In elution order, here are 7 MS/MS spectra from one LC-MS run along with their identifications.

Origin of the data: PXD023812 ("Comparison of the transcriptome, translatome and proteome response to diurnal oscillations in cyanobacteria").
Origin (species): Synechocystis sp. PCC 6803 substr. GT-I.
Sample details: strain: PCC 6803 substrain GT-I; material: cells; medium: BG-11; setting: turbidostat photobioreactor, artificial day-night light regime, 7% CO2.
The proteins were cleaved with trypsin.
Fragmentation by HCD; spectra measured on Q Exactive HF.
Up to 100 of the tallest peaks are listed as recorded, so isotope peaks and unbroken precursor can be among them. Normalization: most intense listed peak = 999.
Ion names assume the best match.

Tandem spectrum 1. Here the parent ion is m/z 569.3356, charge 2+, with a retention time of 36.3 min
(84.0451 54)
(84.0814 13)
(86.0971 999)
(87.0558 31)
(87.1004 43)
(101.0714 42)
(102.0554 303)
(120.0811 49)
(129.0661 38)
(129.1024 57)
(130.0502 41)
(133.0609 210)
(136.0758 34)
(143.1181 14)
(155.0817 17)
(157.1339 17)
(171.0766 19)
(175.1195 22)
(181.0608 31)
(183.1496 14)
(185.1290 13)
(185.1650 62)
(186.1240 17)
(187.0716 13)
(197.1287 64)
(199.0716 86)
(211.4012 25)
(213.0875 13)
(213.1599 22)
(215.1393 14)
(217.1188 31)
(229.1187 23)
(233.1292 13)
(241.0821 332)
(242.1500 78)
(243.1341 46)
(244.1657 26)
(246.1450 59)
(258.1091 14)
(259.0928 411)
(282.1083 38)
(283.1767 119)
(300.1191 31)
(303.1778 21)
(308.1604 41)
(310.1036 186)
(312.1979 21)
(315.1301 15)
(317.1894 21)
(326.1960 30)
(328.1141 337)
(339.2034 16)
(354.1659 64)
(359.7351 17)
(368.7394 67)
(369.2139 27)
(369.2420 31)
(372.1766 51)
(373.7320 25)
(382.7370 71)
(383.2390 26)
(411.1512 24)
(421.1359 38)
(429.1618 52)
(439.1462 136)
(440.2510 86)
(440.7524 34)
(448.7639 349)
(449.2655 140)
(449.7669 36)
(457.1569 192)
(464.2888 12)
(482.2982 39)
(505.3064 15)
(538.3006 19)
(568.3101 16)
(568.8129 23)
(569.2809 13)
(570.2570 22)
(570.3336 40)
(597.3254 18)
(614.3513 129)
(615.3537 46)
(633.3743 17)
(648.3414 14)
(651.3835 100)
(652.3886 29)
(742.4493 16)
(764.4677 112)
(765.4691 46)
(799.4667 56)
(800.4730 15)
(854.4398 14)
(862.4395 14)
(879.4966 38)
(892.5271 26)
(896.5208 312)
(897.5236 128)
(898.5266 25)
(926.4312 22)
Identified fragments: 84.08: imm(K-NH3), 86.10: imm(L/I), 87.06: imm(N), 87.10: imm(L/I) isotope, 101.07: a2+, 129.07: b2+, 133.06: y1+, 229.12: y2-NH3+, 242.15: b3+, 246.15: y2+, 283.18: internal PGK, 339.20: b4+, 369.21: internal PGTL, 440.25: y9-NH3++, 440.75: y9-NH3++ isotope, 448.76: y9++, 449.27: y9++ isotope, 449.77: y9++ 2nd isotope, 482.30: internal PGTLL, 505.31: y10++, 538.30: internal PGKPGT, 597.33: y6-NH3+, 614.35: y6+, 615.35: y6+ isotope, 742.45: y7+, 799.47: y8+, 800.47: y8+ isotope, 879.50: y9-NH3+, 892.53: b10+, 896.52: y9+, 897.52: y9+ isotope, 898.53: y9+ 2nd isotope
Candidate: GALPGKPGTLLN
Certainty: very strong, 99%
Other possibilities: none in contention

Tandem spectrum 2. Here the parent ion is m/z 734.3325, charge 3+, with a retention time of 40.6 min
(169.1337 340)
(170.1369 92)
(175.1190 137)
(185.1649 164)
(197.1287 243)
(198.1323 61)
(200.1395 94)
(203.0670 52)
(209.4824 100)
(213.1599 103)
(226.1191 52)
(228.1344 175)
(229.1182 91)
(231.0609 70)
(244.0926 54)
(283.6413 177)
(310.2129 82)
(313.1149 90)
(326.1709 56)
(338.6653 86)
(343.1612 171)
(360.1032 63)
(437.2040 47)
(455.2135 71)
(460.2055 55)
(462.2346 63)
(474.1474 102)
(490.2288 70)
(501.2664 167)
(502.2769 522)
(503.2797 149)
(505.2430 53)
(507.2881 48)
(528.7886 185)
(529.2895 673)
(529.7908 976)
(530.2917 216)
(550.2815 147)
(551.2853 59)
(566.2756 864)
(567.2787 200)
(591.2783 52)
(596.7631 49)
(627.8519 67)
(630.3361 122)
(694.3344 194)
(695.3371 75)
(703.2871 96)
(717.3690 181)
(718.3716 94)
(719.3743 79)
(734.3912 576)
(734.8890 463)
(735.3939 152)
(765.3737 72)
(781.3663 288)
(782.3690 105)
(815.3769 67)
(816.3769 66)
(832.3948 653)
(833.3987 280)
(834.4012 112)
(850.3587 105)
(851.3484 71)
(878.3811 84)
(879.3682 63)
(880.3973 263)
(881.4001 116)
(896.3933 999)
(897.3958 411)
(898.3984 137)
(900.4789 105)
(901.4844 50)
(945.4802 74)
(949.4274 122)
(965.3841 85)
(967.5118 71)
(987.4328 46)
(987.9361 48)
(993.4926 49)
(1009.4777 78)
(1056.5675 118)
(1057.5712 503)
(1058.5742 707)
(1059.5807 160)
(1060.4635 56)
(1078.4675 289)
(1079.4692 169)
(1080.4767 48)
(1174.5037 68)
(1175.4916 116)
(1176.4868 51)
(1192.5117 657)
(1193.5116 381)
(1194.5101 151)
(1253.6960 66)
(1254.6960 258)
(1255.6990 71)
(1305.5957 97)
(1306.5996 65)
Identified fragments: 175.12: y1+, 200.14: a3+, 228.13: b3+, 283.64: y4++, 343.16: b4+, 360.10: internal DDE, 460.21: internal TKDD, 462.23: a5+, 474.15: internal DDEN, 490.23: b5+, 502.28: y4-CH4SO+, 503.28: y4-CH4SO+ isotope, 505.24: y8++, 566.28: y4+, 567.28: y4+ isotope, 591.28: b6+, 596.76: b11++, 630.34: y5-CH4SO+, 694.33: y5+, 695.34: y5+ isotope, 717.37: y6-CH4SO+, 718.37: y6-CH4SO+ isotope, 719.37: y6-CH4SO+ 2nd isotope, 781.37: y6+, 782.37: y6+ isotope, 832.39: y7-CH4SO+, 833.40: y7-CH4SO+ isotope, 834.40: y7-CH4SO+ 2nd isotope, 878.38: y7-H2O+, 879.37: y7-NH3+, 896.39: y7+, 897.40: y7+ isotope, 898.40: y7+ 2nd isotope, 945.48: y8-CH4SO+, 949.43: b9+, 987.43: y16++, 987.94: y16++ isotope, 1009.48: y8+, 1060.46: b10-H2O+, 1078.47: b10+, 1079.47: b10+ isotope, 1080.48: b10+ 2nd isotope, 1174.50: b11-H2O+, 1175.49: b11-NH3+, 1176.49: b11-NH3+ isotope, 1192.51: b11+, 1193.51: b11+ isotope, 1194.51: b11+ 2nd isotope, 1305.60: b12+, 1306.60: b12+ isotope
Candidate: GGLDFTKDDENIN(+0.98)SQPFM(+15.99)R
Certainty: very strong, 99%
Other possibilities: none in contention

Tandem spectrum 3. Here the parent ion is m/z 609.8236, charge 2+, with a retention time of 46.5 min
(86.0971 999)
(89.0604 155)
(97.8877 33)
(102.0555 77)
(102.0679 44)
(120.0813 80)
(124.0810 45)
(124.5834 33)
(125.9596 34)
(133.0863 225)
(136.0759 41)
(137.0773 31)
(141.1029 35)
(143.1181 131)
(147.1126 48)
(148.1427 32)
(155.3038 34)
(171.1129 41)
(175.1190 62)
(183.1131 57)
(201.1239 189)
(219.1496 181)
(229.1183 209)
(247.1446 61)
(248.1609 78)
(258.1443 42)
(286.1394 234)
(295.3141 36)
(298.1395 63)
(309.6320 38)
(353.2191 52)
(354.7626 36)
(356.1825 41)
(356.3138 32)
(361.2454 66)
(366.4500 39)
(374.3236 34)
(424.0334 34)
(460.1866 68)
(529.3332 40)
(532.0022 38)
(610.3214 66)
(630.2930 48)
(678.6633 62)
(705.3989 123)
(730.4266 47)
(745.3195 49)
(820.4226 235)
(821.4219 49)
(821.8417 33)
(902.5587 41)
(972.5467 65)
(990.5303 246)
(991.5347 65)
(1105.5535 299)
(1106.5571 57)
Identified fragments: 86.10: imm(L/I), 143.12: internal GL-CO, 147.11: y1+, 171.11: internal GL, 201.12: a2+, 229.12: b2+, 248.16: y2+, 258.14: a3+, 286.14: b3+, 361.25: y3+, 460.19: internal DC(+57.02)LA, 705.40: y6+, 820.42: y7+, 821.42: y7+ isotope, 990.53: y9+, 991.53: y9+ isotope, 1105.55: y10+, 1106.56: y10+ isotope
Candidate: IN(+0.98)GLDC(+57.02)LAITK
Certainty: very strong, 99%
Other possibilities: none in contention

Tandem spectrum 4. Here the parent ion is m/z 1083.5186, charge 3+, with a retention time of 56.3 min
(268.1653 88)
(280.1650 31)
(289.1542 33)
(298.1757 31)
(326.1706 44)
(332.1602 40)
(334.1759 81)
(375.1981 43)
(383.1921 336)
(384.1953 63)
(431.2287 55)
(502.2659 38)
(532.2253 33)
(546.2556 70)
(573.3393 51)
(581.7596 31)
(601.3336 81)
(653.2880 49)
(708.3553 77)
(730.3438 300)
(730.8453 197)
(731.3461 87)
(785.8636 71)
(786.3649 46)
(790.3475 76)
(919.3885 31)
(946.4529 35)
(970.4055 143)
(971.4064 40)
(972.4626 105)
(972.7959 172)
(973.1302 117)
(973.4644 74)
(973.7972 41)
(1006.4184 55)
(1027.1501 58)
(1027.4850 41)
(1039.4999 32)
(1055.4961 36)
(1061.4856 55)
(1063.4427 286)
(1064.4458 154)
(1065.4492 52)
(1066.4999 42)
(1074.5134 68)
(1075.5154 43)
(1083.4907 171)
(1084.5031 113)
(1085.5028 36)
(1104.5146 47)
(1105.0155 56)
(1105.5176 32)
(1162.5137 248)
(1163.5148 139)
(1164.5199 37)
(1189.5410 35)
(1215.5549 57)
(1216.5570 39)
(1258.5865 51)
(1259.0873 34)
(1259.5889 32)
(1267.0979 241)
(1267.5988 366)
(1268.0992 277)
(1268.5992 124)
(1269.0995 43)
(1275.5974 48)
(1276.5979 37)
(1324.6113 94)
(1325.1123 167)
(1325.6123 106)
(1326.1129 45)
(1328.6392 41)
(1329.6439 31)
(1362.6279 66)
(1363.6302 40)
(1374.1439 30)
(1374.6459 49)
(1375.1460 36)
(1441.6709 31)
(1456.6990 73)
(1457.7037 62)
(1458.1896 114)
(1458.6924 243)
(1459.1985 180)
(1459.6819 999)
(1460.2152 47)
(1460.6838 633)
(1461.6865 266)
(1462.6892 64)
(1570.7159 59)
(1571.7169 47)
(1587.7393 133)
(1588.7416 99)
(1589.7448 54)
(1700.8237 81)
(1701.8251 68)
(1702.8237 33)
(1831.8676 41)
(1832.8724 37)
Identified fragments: 268.17: internal PAV, 280.17: internal PSI-H2O, 298.18: internal PSI, 326.17: internal DPL, 332.16: internal YPA, 334.18: b3+, 375.20: y3+, 383.19: internal PAVD, 384.20: internal PAVD isotope, 431.23: b4+, 502.27: b5+, 532.23: y9++, 573.34: a6+, 581.76: y10++, 601.33: b6+, 653.29: y5+, 730.34: y13++, 730.85: y13++ isotope, 731.35: y13++ 2nd isotope, 785.86: y14-NH3++, 786.36: y14-NH3++ isotope, 790.35: y6+, 919.39: y7+, 972.46: y27+++, 972.80: y27+++ isotope, 973.13: y27+++ 2nd isotope, 973.46: y27+++ 3rd isotope, 1006.42: y8+, 1063.44: y9+, 1064.45: y9+ isotope, 1065.45: y9+ 2nd isotope, 1104.51: y20++, 1105.02: y20++ isotope, 1105.52: y20++ 2nd isotope, 1162.51: y10+, 1163.51: y10+ isotope, 1164.52: y10+ 2nd isotope, 1267.10: y23++, 1267.60: y23++ isotope, 1268.10: y23++ 2nd isotope, 1268.60: y23++ 3rd isotope, 1275.60: y11+, 1276.60: y11+ isotope, 1324.61: y24++, 1325.11: y24++ isotope, 1325.61: y24++ 2nd isotope, 1326.11: y24++ 3rd isotope, 1362.63: y12+, 1363.63: y12+ isotope, 1374.14: y25++, 1374.65: y25++ isotope, 1375.15: y25++ 2nd isotope, 1441.67: y13-H2O+, 1459.68: y13+, 1460.68: y13+ isotope, 1461.69: y13+ 2nd isotope, 1462.69: y13+ 3rd isotope, 1570.72: y14-NH3+, 1571.72: y14-NH3+ isotope, 1587.74: y14+, 1588.74: y14+ isotope, 1589.74: y14+ 2nd isotope, 1700.82: y15+, 1701.83: y15+ isotope, 1702.82: y15+ 2nd isotope, 1831.87: y16+, 1832.87: y16+ isotope
Candidate: GIYPAVDPLDSTSTMLQPSIVGSEHYDT(+27.99)AR
Certainty: strong, 85%
Other possibilities: other (very weak, 15%)

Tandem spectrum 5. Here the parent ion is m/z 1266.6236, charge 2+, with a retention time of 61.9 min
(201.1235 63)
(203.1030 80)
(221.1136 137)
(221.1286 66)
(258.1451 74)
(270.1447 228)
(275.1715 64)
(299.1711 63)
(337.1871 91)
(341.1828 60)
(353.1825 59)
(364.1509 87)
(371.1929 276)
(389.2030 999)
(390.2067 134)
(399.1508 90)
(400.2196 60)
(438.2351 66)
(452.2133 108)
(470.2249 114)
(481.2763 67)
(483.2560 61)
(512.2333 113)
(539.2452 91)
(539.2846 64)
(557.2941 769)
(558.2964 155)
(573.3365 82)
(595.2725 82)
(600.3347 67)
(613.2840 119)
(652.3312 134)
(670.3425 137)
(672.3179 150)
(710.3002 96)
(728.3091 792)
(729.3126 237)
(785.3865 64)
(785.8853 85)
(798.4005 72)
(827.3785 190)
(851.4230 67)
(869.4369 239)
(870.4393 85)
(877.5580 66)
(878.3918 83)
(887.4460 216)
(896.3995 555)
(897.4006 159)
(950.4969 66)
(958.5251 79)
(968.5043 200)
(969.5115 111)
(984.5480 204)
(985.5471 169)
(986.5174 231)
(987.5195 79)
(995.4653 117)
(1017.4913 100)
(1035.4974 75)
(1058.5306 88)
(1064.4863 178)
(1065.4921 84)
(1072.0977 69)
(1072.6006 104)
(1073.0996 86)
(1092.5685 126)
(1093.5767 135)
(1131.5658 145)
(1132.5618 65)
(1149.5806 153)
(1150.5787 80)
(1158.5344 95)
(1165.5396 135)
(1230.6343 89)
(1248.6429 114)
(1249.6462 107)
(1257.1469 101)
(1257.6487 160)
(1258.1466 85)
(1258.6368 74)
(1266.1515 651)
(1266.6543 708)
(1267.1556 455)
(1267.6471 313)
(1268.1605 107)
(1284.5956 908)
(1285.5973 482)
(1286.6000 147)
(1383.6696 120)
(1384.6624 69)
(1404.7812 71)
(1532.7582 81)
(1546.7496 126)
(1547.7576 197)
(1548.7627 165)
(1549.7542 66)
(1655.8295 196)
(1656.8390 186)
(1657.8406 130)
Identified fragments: 201.12: internal SI, 203.10: y2-H2O+, 221.11: y2+, 258.15: internal GSI, 270.14: internal PAT, 299.17: internal QAV, 337.19: internal PAPA, 341.18: internal APAT, 371.19: y4-H2O+, 389.20: y4+, 390.21: y4+ isotope, 399.15: internal PADD, 400.22: internal SIQA, 438.24: internal PAPAT, 470.22: b5-H2O+, 512.23: internal PADDL, 539.28: y6-H2O+, 557.29: y6+, 558.30: y6+ isotope, 613.28: internal PADDLT, 670.34: b7-H2O+, 672.32: y7+, 798.40: b8-H2O+, 869.44: b9-H2O+, 870.44: b9-H2O+ isotope, 887.45: b9+, 958.53: a10+, 968.50: b10-H2O+, 969.51: b10-H2O+ isotope, 986.52: b10+, 987.52: b10+ isotope, 1131.57: b11-H2O+, 1132.56: b11-H2O+ isotope, 1149.58: b11+, 1150.58: b11+ isotope, 1230.63: b12-H2O+, 1248.64: b12+, 1249.65: b12+ isotope, 1284.60: y13+, 1285.60: y13+ isotope, 1286.60: y13+ 2nd isotope, 1383.67: y14+, 1384.66: y14+ isotope
Candidate: EGSITSIQAVYVPADDLTDPAPATT
Certainty: strong, 90%
Other possibilities: none in contention

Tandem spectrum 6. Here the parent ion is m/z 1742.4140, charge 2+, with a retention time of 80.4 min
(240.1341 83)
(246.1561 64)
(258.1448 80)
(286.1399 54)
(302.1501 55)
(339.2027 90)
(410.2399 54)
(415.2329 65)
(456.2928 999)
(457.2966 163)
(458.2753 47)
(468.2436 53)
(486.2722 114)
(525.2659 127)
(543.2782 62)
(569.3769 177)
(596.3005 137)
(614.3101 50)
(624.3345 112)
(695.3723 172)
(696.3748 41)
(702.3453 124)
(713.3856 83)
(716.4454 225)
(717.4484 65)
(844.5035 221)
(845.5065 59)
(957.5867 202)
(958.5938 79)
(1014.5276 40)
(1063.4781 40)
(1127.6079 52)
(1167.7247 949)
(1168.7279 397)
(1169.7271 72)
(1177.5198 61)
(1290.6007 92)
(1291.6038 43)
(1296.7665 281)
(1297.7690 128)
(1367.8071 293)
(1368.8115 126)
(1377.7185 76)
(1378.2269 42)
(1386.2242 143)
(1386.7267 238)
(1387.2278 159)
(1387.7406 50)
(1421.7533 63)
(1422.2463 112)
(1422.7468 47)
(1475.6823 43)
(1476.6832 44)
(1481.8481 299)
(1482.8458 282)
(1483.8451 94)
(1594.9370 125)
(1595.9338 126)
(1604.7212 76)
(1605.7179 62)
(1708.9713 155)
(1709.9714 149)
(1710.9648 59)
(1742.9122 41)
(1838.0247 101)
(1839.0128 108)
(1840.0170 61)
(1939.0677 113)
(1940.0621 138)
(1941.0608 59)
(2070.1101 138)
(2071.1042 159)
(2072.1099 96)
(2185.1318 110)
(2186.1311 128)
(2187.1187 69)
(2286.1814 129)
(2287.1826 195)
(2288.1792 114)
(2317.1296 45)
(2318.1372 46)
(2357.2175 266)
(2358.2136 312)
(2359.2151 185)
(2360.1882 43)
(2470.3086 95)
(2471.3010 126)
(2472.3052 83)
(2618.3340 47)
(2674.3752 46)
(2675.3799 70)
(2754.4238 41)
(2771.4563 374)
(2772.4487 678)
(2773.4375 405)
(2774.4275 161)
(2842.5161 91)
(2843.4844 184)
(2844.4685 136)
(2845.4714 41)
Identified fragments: 240.13: b3-H2O+, 246.16: y2+, 258.14: b3+, 286.14: internal VN(+0.98)A, 302.15: internal PGF, 339.20: b4-H2O+, 415.23: internal PGFI, 456.29: y4+, 457.30: y4+ isotope, 486.27: internal QFIP, 525.27: b6-H2O+, 543.28: b6+, 569.38: y5+, 624.33: b7-H2O+, 695.37: b8-H2O+, 696.37: b8-H2O+ isotope, 713.39: b8+, 716.45: y6+, 717.45: y6+ isotope, 844.50: y7+, 845.51: y7+ isotope, 957.59: y8+, 958.59: y8+ isotope, 1014.53: b11+, 1127.61: b12+, 1167.72: y10+, 1168.73: y10+ isotope, 1169.73: y10+ 2nd isotope, 1296.77: y11+, 1297.77: y11+ isotope, 1367.81: y12+, 1368.81: y12+ isotope, 1377.72: y25-NH3++, 1378.23: y25-NH3++ isotope, 1386.22: y25++, 1386.73: y25++ isotope, 1387.23: y25++ 2nd isotope, 1387.74: y25++ 3rd isotope, 1421.75: y26++, 1422.25: y26++ isotope, 1422.75: y26++ 2nd isotope, 1481.85: y13+, 1482.85: y13+ isotope, 1483.85: y13+ 2nd isotope, 1594.94: y14+, 1595.93: y14+ isotope, 1708.97: y15+, 1709.97: y15+ isotope, 1710.96: y15+ 2nd isotope, 1838.02: y16+, 1839.01: y16+ isotope, 1840.02: y16+ 2nd isotope, 1939.07: y17+, 1940.06: y17+ isotope, 1941.06: y17+ 2nd isotope, 2070.11: y18+, 2071.10: y18+ isotope, 2072.11: y18+ 2nd isotope, 2185.13: y19+, 2186.13: y19+ isotope, 2187.12: y19+ 2nd isotope, 2286.18: y20+, 2287.18: y20+ isotope, 2288.18: y20+ 2nd isotope, 2357.22: y21+, 2358.21: y21+ isotope, 2359.22: y21+ 2nd isotope, 2470.31: y22+, 2471.30: y22+ isotope, 2472.31: y22+ 2nd isotope, 2674.38: y24+, 2675.38: y24+ isotope, 2754.42: y25-NH3+, 2771.46: y25+, 2772.45: y25+ isotope, 2773.44: y25+ 2nd isotope, 2774.43: y25+ 3rd isotope
Candidate: GVTVN(+0.98)AVAPGFIATDMTENLNAEPILQFIPLAR
Certainty: strong, 90%
Other possibilities: GVTVAN(+0.98)VAPGFIATDMTENLNAEPILQFIPLAR (very weak, 5%)

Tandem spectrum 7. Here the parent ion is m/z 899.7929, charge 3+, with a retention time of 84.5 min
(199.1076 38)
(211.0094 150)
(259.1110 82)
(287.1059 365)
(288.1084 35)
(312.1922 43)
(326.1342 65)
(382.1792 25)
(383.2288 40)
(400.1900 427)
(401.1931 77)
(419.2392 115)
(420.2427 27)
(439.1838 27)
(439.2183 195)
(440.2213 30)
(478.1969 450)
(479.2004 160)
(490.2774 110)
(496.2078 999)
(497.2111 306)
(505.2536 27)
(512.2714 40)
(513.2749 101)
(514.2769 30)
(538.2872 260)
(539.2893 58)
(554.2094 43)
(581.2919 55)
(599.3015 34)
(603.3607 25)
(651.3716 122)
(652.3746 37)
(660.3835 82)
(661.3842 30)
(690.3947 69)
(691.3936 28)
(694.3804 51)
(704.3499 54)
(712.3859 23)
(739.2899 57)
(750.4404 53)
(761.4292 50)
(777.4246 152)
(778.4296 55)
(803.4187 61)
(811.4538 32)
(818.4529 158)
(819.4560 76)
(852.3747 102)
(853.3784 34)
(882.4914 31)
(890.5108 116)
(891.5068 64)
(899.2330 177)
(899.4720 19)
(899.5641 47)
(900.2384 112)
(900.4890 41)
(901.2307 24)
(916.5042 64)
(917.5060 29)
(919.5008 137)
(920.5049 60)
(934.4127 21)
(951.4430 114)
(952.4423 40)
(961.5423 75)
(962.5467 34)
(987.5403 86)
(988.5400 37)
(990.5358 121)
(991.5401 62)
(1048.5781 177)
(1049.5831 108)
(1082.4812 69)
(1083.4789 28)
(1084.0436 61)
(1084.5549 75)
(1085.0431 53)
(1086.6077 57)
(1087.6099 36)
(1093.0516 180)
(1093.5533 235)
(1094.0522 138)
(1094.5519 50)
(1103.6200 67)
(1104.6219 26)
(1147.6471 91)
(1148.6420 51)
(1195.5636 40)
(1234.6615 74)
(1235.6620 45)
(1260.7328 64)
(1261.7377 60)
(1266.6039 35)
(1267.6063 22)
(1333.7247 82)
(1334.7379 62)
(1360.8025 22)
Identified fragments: 259.11: a2+, 287.11: b2+, 288.11: b2+ isotope, 382.18: b3-H2O+, 400.19: b3+, 401.19: b3+ isotope, 419.24: y3+, 420.24: y3+ isotope, 439.18: internal PPDE, 490.28: y4+, 513.27: b4+, 514.28: b4+ isotope, 554.21: internal PPDED, 603.36: y5+, 660.38: y6+, 661.38: y6+ isotope, 761.43: y7+, 818.45: y8+, 819.46: y8+ isotope, 919.50: y9+, 920.50: y9+ isotope, 951.44: b8+, 952.44: b8+ isotope, 990.54: y10+, 991.54: y10+ isotope, 1084.04: y21-H2O++, 1084.55: y21-H2O++ isotope, 1093.05: y21++, 1093.55: y21++ isotope, 1094.05: y21++ 2nd isotope, 1094.55: y21++ 3rd isotope, 1103.62: y11+, 1104.62: y11+ isotope, 1234.66: y12+, 1235.66: y12+ isotope, 1333.72: y13+, 1334.74: y13+ isotope
Candidate: (+26.02)-EMLLPPDEDANIVMLATGTGIAPFR
Certainty: strong, 90%
Other possibilities: none in contention